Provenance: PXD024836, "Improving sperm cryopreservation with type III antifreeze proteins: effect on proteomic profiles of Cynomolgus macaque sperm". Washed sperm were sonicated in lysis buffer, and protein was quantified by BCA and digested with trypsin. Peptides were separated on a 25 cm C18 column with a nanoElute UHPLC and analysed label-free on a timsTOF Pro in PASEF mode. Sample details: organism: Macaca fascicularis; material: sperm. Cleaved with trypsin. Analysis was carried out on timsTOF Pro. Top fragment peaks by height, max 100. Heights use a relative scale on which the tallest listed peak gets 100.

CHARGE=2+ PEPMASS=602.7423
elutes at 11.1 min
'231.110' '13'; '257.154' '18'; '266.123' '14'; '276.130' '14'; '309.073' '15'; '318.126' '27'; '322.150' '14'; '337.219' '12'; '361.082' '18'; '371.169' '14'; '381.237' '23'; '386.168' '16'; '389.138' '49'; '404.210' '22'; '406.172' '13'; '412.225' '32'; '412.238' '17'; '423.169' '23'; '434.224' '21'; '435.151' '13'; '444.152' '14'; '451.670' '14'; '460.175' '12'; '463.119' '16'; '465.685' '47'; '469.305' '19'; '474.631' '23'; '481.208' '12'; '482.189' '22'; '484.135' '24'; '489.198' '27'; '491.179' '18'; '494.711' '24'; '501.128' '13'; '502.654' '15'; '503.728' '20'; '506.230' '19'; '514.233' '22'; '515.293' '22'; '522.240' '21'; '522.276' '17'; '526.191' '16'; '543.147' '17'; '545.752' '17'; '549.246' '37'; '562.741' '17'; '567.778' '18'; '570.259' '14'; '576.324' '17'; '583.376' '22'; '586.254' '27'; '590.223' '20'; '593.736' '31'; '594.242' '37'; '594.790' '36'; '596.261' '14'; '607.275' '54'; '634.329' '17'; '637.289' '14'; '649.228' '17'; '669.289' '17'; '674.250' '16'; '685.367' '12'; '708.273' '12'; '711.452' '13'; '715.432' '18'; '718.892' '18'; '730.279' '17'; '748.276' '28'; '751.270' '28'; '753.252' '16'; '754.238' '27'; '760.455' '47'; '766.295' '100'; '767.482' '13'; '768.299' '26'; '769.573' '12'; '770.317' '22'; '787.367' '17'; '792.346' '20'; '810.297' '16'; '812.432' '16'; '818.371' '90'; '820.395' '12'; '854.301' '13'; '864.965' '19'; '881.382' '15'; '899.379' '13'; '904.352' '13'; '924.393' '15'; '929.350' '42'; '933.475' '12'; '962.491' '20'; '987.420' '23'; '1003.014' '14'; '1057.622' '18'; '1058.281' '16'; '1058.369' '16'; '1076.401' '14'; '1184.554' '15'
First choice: QFYC(+57.02)GDTEGK
Probability correct: 98%
Modified residues: carbamidomethylation on C4 | Molecular formula: C51H73N13O19S | Monoisotopic mass: 1203.4866 Da | Precursor mass error: -13.8 ppm | Matched intensity: 19% | Cleavages seen: 6 of 9 | Measured neutral mass: 1203.470 Da
Fragment ions:
* 766.295 = y7
* 929.350 = y8
* 549.246 = y5
* 594.242 = precursor-NH3^2
* 593.736 = precursor-H2O^2
* 748.276 = y7-H2O
* 754.238 = b6-NH3
* 434.224 = y4
* 753.252 = b6-H2O
* 1058.369 = b9
* 276.130 = b2
* 266.123 = y5-H2O^2
* 1076.401 = y9
* 854.301 = b7-H2O